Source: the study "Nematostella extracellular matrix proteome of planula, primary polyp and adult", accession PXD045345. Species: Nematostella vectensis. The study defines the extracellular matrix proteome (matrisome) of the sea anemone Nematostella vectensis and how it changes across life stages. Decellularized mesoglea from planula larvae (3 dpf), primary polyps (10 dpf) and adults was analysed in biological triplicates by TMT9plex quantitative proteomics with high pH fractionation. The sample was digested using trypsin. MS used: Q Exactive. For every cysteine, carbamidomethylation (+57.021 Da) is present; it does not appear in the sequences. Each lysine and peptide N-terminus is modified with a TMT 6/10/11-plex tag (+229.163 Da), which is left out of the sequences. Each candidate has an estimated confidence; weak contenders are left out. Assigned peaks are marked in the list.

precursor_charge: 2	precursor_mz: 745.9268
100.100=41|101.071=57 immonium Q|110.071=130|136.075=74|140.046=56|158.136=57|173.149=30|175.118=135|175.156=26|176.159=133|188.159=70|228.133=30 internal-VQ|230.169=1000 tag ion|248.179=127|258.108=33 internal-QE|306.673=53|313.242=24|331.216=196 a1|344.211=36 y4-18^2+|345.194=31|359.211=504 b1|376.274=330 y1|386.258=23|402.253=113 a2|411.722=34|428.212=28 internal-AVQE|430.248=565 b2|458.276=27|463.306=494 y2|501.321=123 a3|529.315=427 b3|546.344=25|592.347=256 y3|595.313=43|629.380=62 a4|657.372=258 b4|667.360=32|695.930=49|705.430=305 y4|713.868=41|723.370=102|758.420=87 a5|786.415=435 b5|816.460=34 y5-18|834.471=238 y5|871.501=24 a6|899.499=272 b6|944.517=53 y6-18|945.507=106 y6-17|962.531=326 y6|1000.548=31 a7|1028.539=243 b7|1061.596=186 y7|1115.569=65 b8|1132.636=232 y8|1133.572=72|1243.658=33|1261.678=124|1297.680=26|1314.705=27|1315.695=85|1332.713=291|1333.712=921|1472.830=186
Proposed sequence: EAVQELESK
Confidence: high
Alternative assignments: n/a
PTMs: only the fixed ones
Formula: C59[13C]8H113N13[15N]2O22
Monoisotopic mass: 1489.8394 Da
Precursor error: -0.2 ppm
Explained intensity: 70%
Bond coverage: 8 of 8
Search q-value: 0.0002
Protein: Tetratricopeptide repeat domain 21B (NEMVEDRAFT_v1g80474, A7RGG0)
Taxon: Nematostella vectensis
Neutral mass: 1489.839 Da
Residues whose order the peaks leave open: none